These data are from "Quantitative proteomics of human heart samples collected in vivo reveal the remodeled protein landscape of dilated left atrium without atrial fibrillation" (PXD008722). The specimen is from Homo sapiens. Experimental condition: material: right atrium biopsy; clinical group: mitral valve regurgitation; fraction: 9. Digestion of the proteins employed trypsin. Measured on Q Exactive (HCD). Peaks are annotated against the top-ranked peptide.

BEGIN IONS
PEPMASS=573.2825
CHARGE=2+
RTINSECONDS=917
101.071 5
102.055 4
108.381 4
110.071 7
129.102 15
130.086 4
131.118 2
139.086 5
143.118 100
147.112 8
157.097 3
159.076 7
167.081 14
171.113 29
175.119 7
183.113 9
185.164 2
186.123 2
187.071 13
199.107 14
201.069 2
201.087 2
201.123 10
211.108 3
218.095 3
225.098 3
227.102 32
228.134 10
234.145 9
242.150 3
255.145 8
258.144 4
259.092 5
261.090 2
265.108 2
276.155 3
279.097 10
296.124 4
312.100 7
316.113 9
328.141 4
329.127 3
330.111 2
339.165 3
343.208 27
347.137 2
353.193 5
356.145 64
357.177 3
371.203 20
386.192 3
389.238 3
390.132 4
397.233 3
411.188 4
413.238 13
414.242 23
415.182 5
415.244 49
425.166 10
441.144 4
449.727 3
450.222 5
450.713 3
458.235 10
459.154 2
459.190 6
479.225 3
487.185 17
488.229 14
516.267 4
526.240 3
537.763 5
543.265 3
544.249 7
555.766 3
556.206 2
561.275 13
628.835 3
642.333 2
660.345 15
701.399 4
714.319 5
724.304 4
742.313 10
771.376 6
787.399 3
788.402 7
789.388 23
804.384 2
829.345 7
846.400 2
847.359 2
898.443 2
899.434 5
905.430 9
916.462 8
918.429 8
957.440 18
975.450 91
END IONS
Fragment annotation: 102.06 is imm. E | 110.07 is imm. H | 129.10 is y1-H2O | 130.09 is y1-NH3 | 143.12 is a2 | 147.11 is y1 | 157.10 is internal VG | 159.08 is internal GE-CO | 171.11 is b2 | 187.07 is internal GE | 225.10 is internal HS | 228.13 is b3 | 234.15 is y2 | 259.09 is internal EE | 316.11 is internal GEE | 328.14 is internal W(+3.99)H | 339.17 is b4-H2O | 353.19 is y3-H2O | 357.18 is b4 | 371.20 is y3 | 386.19 is y6-H2O++ | 415.18 is internal VGEE | 450.71 is y7-H2O++ | 479.23 is y8-H2O++ | 488.23 is y8++ | 537.76 is y9++ | 543.27 is y4-H2O | 544.25 is y4-NH3 | 561.28 is y4 | 642.33 is y5-H2O | 660.35 is y5 | 771.38 is y6-H2O | 789.39 is y6 | 918.43 is y7 | 957.44 is y8-H2O | 975.45 is y8
First choice: AVGEEVW(+3.99)HSK
Estimated confidence: 90%
Also possible: -
Mods: oxidation to kynurenine on W7
Elemental formula: C50H76N14O17
Calculated mass: 1144.5513 Da
Share of listed intensity explained: 49%
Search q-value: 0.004
Protein: Neural cell adhesion molecule 1 (NCAM1, P13591)
Neutral mass: 1144.550 Da